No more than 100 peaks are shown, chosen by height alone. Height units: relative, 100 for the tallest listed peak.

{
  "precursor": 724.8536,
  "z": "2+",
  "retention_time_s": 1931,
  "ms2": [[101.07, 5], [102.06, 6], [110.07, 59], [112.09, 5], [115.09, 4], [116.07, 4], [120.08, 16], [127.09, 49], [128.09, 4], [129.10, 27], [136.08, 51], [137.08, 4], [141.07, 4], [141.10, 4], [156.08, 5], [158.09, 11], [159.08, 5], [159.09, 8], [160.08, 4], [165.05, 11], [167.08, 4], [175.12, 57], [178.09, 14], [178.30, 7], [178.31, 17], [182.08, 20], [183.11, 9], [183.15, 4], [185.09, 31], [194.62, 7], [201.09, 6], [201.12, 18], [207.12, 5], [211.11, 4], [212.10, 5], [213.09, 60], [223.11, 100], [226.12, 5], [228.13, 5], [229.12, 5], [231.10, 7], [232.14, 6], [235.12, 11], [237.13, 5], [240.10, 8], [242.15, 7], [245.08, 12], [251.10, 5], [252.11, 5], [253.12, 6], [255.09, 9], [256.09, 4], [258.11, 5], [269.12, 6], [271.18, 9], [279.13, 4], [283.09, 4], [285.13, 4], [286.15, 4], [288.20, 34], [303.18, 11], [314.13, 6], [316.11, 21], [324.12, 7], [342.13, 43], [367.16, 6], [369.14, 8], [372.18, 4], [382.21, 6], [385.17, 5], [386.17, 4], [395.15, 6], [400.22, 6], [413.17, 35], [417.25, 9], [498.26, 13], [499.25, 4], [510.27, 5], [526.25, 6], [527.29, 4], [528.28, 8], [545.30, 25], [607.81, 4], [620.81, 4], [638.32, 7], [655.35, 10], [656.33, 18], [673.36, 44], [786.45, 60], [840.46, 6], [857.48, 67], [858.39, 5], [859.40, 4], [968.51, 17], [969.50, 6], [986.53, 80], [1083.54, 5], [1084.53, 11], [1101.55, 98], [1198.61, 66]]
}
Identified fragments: 175.12 is y1 +R | 288.20 is y2 +L | 417.25 is y3 +E | 545.30 is y4 +Q | 673.36 is y5 +Q | 786.45 is y6 +L | 857.48 is y7 +A | 986.53 is y8 +E | 1101.55 is y9 +D | 1198.61 is y10 +P | 251.10 is b2 +SY | 158.09 is y1-NH3 | 271.18 is y2-NH3 | 400.22 is y3-NH3 | 527.29 is y4-H2O | 528.28 is y4-NH3 | 655.35 is y5-H2O | 656.33 is y5-NH3 | 840.46 is y7-NH3 | 968.51 is y8-H2O | 969.50 is y8-NH3 | 1083.54 is y9-H2O | 1084.53 is y9-NH3 | 223.11 is a2 | 185.09 is internal PD-CO | 201.09 is internal EA | 213.09 is internal PD | 240.10 is internal QE-H2O | 242.15 is internal LQ | 245.08 is internal DE | 258.11 is internal QE | 316.11 is internal DEA | 324.12 is internal PDE-H2O | 342.13 is internal PDE | 386.17 is internal QQE | 413.17 is internal PDEA | 499.25 is internal LQQE | 526.25 is internal PDEAL | 101.07 is imm Q | 102.06 is imm E | 112.09 is imm R-NH3 | 136.08 is imm Y | 137.08 is imm Y isotope
Possible sequences:
1. SYPDEALQQELR - 0.99
Matched intensity: 68% | Bond coverage: 10 of 11 | Protein: Fructose-bisphosphate aldolase (O3P69_001660, A0AAW0UZ95) | Residues: 6-17 | Protein's organism: Scylla paramamosain | Termini: one end was not made by the enzyme | Order not fixed by the main ion series: S1-Y2

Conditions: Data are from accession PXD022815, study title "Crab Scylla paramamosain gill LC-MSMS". The sample analysed here came from Scylla paramamosain. The proteins were cleaved with trypsin. Fragmentation was carried out by HCD, with Orbitrap Fusion Lumos as the instrument.